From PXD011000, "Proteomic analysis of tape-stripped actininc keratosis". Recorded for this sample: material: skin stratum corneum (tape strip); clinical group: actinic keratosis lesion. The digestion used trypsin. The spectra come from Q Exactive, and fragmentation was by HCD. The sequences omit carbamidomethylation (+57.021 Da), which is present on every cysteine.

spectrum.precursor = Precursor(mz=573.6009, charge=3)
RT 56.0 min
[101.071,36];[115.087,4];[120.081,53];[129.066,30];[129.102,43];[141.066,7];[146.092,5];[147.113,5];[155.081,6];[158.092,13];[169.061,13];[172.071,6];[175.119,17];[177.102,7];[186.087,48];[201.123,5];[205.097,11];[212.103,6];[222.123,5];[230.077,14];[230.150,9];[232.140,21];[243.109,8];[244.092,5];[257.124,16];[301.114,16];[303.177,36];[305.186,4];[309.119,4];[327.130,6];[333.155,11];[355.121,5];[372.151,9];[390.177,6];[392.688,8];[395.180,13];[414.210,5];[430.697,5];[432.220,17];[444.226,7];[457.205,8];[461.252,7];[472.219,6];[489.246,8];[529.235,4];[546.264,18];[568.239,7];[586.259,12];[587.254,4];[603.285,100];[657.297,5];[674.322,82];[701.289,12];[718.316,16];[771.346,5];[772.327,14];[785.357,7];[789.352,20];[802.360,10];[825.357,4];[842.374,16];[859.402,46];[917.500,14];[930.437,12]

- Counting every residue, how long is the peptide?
  A total of 18 residues.

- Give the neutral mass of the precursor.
  Applying (m/z − 1.00728) × 3 yields 1717.781 Da.

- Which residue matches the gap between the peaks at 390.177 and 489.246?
  It works out to 99.069, which fits valine (V) (residue mass 99.068).

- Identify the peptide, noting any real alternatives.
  {"FGQGVDNAAGQAGNEAGR": 0.99}

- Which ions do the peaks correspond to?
  y1 at 175.119, y2 at 232.140, y3 at 303.177, y4 at 432.220, y5 at 546.264, y6 at 603.285, y7 at 674.322, y9 at 859.402, y10 at 930.437, b2 at 205.097, b3 at 333.155, b4 at 390.177, b5 at 489.246, b7 at 718.316, b8 at 789.352, y1-17 at 158.092, y4-18 at 414.210, y5-17 at 529.235, y7-17 at 657.297, y8-17 at 785.357, y8-18^2+ at 392.688, y10-17^2+ at 457.205, b5-17 at 472.219, b6-18 at 586.259, b7-17 at 701.289, b8-18 at 771.346, b8-17 at 772.327, b9-18 at 842.374, a2 at 177.102, a5 at 461.252, internal AG at 129.066, internal GN at 172.071, internal GQ at 186.087, internal DN at 230.077, internal GQG at 243.109, internal NE at 244.092, internal NAA at 257.124, internal DNA at 301.114, internal DNAA at 372.151, Imm-Q at 101.071, Imm-F at 120.081

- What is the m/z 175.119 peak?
  That's y1 at m/z 175.119, in other words the last residue (R), charge 1+.